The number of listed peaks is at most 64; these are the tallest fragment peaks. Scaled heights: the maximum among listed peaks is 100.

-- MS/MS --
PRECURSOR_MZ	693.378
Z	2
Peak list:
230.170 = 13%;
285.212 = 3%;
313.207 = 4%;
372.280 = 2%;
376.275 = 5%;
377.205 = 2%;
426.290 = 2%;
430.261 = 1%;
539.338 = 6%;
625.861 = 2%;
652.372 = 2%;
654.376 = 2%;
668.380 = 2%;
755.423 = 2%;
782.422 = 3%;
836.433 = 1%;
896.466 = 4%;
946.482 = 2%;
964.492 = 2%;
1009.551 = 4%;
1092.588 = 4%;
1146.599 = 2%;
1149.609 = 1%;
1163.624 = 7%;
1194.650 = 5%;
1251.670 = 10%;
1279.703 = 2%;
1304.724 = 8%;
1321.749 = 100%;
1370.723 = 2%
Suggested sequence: [TMT6plex]-M[Oxidation]LNNEYK[TMT6plex] (confidence 0.90)
Mods: a TMT 6/10/11-plex tag on the N-terminus, oxidation on M1 and a TMT 6/10/11-plex tag on K7
Elemental formula: C55[13C]8H102N12[15N]2O18S
Theoretical neutral mass: 1384.7426 Da
Bonds covered: 6 of 6
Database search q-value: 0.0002
Source protein: Ribose-phosphate pyrophosphokinase (prs, P65236)
Location: 1-7
Observed mass: 1384.741 Da
Stretches of unproven order: none
Peaks accounted for: cleaved tag (230.170), y1 (376.275), b1 (377.205), b2-64 (426.290), y2 (539.338), b4-64 (654.376), y3 (668.380), y4 (782.422), y5 (896.466), b6-64 (946.482), y6 (1009.551)

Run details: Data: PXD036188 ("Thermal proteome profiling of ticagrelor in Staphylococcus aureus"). In terms of species, the sample is from Staphylococcus aureus. Protease: trypsin. The spectra were recorded on Q Exactive.